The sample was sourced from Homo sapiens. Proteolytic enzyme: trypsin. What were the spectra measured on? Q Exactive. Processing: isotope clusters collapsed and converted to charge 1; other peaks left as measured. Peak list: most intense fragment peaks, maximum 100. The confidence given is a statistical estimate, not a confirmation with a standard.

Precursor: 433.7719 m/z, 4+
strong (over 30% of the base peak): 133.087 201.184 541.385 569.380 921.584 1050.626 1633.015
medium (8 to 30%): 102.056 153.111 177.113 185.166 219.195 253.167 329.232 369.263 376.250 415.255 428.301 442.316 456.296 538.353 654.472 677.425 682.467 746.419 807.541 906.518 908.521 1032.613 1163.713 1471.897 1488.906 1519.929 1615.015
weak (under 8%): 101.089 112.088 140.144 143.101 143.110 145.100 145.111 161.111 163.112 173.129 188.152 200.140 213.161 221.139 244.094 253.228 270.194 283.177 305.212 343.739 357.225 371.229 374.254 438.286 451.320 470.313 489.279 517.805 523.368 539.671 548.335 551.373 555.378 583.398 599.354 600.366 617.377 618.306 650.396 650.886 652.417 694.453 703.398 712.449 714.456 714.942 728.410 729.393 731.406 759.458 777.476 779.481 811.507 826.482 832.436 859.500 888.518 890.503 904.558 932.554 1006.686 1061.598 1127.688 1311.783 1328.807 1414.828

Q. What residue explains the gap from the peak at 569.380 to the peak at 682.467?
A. gap=113.087; residue=leucine or isoleucine (L/I); residue mass=113.084

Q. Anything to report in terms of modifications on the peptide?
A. The answer is yes: an iTRAQ 8-plex tag on K12.

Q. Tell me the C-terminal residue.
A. Lysine, written K.

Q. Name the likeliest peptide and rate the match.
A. VLRSILENLRSK(+304.21)
Match confidence: confident, 99%

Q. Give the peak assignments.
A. 451.32 (y1+), 538.35 (y2+), 694.45 (y3+), 807.54 (y4+), 921.58 (y5+), 1050.63 (y6+), 1163.71 (y7+), 1519.93 (y10+), 1633.02 (y11+), 213.16 (b2+), 369.26 (b3+), 456.30 (b4+), 569.38 (b5+), 682.47 (b6+), 811.51 (b7+), 677.43 (y3-NH3+), 904.56 (y5-NH3+), 1032.61 (y6-H2O+), 1615.02 (y11-H2O+), 438.29 (b4-H2O+), 551.37 (b5-H2O+), 908.52 (b8-NH3+), 185.17 (a2+), 428.30 (a4+), 541.39 (a5+), 654.47 (a6+), 244.09 (internal EN), 270.19 (internal LR), 357.23 (internal LRS), 470.31 (internal LRSI), 102.06 (immonium E), 112.09 (immonium R-NH3), 305.21 (cleaved tag)